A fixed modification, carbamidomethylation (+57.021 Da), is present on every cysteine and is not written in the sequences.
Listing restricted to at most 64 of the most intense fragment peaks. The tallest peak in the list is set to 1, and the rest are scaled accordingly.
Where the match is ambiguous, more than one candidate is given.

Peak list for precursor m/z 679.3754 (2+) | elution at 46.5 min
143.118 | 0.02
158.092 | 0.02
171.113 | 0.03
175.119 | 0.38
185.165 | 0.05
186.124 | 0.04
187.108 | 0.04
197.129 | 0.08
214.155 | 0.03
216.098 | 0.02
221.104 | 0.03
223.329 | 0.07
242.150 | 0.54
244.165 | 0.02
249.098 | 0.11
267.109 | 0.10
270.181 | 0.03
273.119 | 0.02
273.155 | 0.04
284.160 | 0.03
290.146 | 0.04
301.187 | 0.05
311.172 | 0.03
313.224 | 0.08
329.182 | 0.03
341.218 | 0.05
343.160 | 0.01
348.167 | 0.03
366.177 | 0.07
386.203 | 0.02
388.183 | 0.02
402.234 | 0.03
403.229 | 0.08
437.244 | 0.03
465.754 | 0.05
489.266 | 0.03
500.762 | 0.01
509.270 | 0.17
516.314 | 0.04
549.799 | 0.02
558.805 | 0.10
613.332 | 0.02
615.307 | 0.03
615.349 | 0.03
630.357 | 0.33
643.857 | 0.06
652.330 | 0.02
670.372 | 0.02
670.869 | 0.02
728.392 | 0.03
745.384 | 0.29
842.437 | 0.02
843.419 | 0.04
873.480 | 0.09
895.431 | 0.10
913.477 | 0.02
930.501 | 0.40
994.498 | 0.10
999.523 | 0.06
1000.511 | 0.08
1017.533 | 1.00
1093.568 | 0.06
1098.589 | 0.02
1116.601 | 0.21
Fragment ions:
175.119,y1
290.146,y2
403.229,y3
516.314,y4
630.357,y5
745.384,y6
873.480,y7
437.244,y7^2+
930.501,y8
465.754,y8^2+
1017.533,y9
509.270,y9^2+
1116.601,y10
558.805,y10^2+
615.349,y11^2+
643.857,y12^2+
242.150,b3
341.218,b4
728.392,b8
842.437,b9
158.092,y1-NH3
273.119,y2-NH3
386.203,y3-NH3
613.332,y5-NH3
913.477,y8-NH3
999.523,y9-H2O
1000.511,y9-NH3
500.762,y9-NH3^2+
1098.589,y10-H2O
549.799,y10-H2O^2+
214.155,a3
313.224,a4
670.372,prec-H2O^2+
670.869,prec-NH3^2+
143.118,internal GL-CO
171.113,internal GL
186.124,internal GK
187.108,internal VS
270.181,internal GLV
273.155,internal SGK
343.160,internal DNI
388.183,internal SGKD
Rank 1: AGLVSGKDNIIDR (near certain)
PTMs: none | Formula: C57H100N18O20 | Mass error: +0.1 ppm | Intensity explained: 80% | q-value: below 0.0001 | From protein: Phospholipase D (KK1_003054, A0A151SPP5) | Residues: 401-413 | Organism: Cajanus cajan | Observed mass: 1356.736 Da
Likely also present: EHVVGWYSTGPK/2 at m/z 680.34, with y2 244.165, b2 267.109, y3 301.187, b3 366.177, y4 402.234, y5 489.266, y6 652.330, y8 895.431, y9 994.498, y10 1093.568

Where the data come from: Species of origin: Cajanus cajan. Recorded for this sample: material: leaf. Digestion of the proteins employed trypsin. The measurements were made on Q Exactive HF.